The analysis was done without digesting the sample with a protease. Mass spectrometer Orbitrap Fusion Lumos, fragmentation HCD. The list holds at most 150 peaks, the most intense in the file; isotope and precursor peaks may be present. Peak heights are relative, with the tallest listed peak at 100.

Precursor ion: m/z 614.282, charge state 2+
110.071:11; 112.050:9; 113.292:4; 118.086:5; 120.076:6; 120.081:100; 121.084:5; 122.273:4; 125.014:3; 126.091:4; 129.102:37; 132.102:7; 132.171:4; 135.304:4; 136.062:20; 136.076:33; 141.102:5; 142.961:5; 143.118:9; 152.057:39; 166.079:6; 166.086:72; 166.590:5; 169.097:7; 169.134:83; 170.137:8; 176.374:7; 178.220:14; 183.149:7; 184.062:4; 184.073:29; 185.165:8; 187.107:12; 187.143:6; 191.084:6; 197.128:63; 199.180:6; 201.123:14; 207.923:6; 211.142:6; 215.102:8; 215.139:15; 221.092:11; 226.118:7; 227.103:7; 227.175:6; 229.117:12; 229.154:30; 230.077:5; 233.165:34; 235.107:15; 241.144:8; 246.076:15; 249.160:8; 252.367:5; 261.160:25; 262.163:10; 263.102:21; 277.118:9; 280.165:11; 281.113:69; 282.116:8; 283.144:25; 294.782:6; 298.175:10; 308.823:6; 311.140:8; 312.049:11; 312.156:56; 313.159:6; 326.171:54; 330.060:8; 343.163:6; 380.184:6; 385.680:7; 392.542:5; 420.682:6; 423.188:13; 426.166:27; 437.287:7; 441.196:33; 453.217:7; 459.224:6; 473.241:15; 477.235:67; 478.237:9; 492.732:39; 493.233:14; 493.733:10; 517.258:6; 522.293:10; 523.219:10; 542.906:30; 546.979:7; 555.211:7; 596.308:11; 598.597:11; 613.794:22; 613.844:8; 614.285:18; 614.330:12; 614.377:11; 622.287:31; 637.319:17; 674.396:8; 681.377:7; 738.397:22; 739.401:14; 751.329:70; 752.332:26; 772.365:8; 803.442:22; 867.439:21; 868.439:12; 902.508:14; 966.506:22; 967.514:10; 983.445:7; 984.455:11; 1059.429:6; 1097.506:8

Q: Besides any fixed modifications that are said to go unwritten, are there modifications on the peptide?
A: No, there is none to report.

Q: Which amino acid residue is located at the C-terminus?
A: Phenylalanine (F).

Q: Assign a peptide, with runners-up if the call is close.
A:
1) FYDPVEPVDF - confident

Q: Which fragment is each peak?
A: 120.081 imm(F) | 121.084 imm(F) M+1 | 136.076 imm(Y) | 166.086 y1 | 263.102 y2-H2O | 281.113 y2 | 282.116 y2 M+1 | 283.144 a2 | 311.140 b2 | 312.156 internal DPV | 313.159 internal DPV M+1 | 326.171 internal PVE | 380.184 y3 | 426.166 b3 | 441.196 internal DPVE | 459.224 y4-H2O | 477.235 y4 | 478.237 y4 M+1 | 522.293 internal PVEPV | 523.219 b4 | 614.285 precursor++ | 622.287 b5 | 637.319 internal PVEPVD | 751.329 b6 | 752.332 b6 M+1

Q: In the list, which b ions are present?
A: b2, b3, b4, b5 and b6.

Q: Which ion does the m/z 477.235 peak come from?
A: The peak at m/z 477.235 is y4: the last 4 residues (PVDF), charge 1+.